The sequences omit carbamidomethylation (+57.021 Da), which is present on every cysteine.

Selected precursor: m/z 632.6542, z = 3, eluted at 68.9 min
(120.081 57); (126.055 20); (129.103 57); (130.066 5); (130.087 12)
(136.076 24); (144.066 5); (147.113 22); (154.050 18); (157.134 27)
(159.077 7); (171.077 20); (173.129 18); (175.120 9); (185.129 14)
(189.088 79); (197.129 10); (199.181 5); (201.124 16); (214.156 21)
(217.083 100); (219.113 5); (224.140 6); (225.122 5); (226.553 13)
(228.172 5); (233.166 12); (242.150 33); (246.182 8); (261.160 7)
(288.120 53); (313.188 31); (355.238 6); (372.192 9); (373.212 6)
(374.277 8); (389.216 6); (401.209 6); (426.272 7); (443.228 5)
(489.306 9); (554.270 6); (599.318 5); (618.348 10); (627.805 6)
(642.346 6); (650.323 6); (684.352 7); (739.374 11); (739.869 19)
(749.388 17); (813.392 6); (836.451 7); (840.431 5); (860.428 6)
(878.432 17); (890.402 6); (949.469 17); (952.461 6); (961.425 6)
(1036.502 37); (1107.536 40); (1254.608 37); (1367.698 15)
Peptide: SEAIQLFASAEMEDKVK (prob. 99%)
PTMs: none
Monoisotopic mass: 1894.9346 Da
Mass error: +3.2 ppm
Explained intensity: 78%
Protein's organism: Fervidobacterium pennivorans
Neutral mass: 1894.941 Da
Order not fixed by the main ion series: S1-E2
Peak identities: 217.08 b2 | 189.09 a2 | 129.10 y1-18 | 120.08 Imm-F | 288.12 b3 | 1107.54 y10 | 1254.61 y11 | 1036.50 y9 | 242.15 internal-IQ | 313.19 internal-AIQ | 157.13 internal-AI-28 | 147.11 y1 | 214.16 internal-IQ-28 | 739.87 y13-17^2 | 878.43 y7 | 949.47 y8 | 749.39 y6 | 1367.70 y12 | 185.13 internal-AI | 233.17 internal-LF-28 | 130.09 y1-17 | 739.37 y13-18^2 | 618.35 y5 | 489.31 y4 | 374.28 y3 | 246.18 y2 | 684.35 y12^2 | 159.08 internal-AS | 426.27 internal-AIQL | 261.16 internal-LF | 627.81 y11^2 | 554.27 y10^2 | 860.43 y7-18 | 389.22 internal-QLF | 373.21 a4 | 401.21 b4 | 642.35 b6 | 219.11 internal-FA | 840.43 y15^2 | 228.17 y2-18

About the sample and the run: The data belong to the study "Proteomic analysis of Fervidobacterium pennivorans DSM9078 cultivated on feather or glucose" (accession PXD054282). The sample material stems from Fervidobacterium pennivorans DSM 9078. Sample conditions: strain: DSM 9078; genome: CP003260. Protein digestion was performed with trypsin. For these measurements the instrument was Orbitrap Exploris 480.